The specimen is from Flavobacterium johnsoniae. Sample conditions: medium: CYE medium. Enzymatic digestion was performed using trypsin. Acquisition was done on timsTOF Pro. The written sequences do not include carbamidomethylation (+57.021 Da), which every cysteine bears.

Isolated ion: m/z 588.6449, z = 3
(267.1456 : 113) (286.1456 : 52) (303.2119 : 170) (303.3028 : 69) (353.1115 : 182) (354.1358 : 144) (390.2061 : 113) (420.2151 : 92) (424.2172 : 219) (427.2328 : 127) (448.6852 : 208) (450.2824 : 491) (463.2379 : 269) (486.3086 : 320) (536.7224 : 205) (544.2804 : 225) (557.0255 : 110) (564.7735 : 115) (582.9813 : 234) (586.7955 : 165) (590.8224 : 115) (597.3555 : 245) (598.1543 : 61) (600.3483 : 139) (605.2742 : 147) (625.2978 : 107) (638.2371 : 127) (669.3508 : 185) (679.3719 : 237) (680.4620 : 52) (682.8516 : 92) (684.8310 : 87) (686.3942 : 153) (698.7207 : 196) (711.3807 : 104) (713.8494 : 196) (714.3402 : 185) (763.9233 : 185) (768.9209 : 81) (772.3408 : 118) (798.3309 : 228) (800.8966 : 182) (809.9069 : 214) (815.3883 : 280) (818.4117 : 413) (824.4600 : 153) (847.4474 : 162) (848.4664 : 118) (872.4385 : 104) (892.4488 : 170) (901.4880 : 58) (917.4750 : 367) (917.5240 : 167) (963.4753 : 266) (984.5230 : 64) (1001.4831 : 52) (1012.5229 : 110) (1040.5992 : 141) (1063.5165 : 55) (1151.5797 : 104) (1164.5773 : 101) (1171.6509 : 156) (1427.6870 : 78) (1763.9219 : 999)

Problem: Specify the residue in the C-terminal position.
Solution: Arginine (R).

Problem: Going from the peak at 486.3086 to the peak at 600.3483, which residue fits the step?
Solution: Gap: 114.0397 | Match: asparagine (N) | Residue mass: 114.0429

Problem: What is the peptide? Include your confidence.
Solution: KPLFNTTDYSFFKR
Confidence: 0.99
Not ruled out: -

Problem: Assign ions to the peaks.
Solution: 303.21: y2; 450.28: y3; 597.36: y4; 847.45: y6; 1063.52: y8; 1164.58: y9; 818.41: y13 2+; 486.31: b4; 600.35: b5; 917.48: b8; 809.91: y13-NH3 2+; 1763.92: prec

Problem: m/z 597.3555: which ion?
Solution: The peak at m/z 597.3555 is assigned to y4, which represents the last 4 residues (FFKR), charge 1+.

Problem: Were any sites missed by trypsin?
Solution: 1, namely after K13.